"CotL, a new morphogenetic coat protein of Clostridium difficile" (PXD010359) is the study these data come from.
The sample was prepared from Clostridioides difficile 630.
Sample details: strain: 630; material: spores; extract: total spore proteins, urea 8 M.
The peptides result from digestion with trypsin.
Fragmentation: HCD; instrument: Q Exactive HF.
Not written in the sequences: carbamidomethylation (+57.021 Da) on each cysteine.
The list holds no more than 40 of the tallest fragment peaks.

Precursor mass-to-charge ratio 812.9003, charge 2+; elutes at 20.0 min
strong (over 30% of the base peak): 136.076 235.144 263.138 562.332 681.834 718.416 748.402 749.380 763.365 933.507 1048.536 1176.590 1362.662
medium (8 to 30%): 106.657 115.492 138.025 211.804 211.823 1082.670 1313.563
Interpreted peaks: 562.332 y5 | 718.416 y7 +GV | 933.507 y9 +SQ | 1048.536 y10 +D | 1176.590 y12 +GA | 1362.662 y14 +GE | 681.834 y14++ | 763.365 y15++ +Y | 263.138 b2 +VY | 235.144 a2 | 136.076 imm. Y
Shortlist:
- VYGEGADSQGVSATRK - 0.90
Mods: none | Formula: C67H109N21O26 | Matched intensity: 74% | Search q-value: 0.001 | Protein: Chaperone protein ClpB (clpB, Q187Y8) | Observed mass: 1623.786 Da | Stretches of unproven order: G3-E4, G5-A6, S8-Q9, G10-V11, S12-K16